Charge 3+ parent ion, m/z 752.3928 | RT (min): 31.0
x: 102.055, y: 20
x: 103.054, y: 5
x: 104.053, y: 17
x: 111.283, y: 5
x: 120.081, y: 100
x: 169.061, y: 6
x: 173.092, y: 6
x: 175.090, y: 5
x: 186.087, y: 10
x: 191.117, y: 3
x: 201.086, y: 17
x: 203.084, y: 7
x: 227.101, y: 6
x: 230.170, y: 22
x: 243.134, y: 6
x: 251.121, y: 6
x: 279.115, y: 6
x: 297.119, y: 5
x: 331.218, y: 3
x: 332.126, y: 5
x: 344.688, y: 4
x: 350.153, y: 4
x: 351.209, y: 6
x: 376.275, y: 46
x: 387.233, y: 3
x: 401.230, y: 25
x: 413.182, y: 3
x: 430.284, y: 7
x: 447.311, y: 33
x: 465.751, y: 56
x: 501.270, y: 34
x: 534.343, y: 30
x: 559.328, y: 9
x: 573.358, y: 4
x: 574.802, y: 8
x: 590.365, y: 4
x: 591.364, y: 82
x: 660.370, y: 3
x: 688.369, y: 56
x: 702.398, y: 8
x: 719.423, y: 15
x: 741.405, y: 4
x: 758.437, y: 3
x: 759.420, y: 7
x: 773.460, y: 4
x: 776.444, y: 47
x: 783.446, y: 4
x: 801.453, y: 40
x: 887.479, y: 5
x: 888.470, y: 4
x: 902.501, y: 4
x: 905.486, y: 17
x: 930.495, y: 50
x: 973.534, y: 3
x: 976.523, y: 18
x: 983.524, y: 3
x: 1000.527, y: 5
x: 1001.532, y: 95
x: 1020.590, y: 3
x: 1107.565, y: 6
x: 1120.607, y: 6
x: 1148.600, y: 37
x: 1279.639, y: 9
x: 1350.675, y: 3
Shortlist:
* [TMT6plex]-TVEEIEAFMAEGQGSAK[TMT6plex] (almost certain)
Mods: a TMT 6/10/11-plex tag on the N-terminus and a TMT 6/10/11-plex tag on K17
Chemical formula: C92[13C]8H161N21[15N]2O33S
Precursor mass error: +0.4 ppm
Bonds covered: 16 of 16
Residues whose order the peaks leave open: none
Peak labels:
120.08	imm F
1001.53	b7
591.36	y4
688.37	b4
930.50	b6
776.44	y6
376.28	y1
801.45	b5
1148.60	b8
447.31	y2
534.34	y3
230.17	tag ion
102.06	imm E
976.52	y8
905.49	y7
104.05	imm M
201.09	int EA
719.42	y5
186.09	int GQ
559.33	b3
1279.64	b9
702.40	y5-17
759.42	y6-17
430.28	b2
203.08	int MA
243.13	int EI
351.21	y5-18^2+
173.09	int EA-28
1107.57	y9
279.12	int FM
1120.61	a8
251.12	int FM-28
175.09	int MA-28
332.13	int MAE
887.48	y7-18
573.36	y4-18
350.15	int AFM
783.45	b5-18
902.50	a6
773.46	a5
983.52	b7-18
758.44	y6-18
660.37	a4
1350.68	b10
331.22	b1
973.53	a7

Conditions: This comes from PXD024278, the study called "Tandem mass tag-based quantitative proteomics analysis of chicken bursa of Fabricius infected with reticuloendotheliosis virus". Sample origin: Gallus gallus. The sample: strain: specific-pathogen-free chicken; material: bursa of Fabricius; fraction: 8. Digested with trypsin. Spectra were acquired by HCD fragmentation; the instrument was Q Exactive Plus.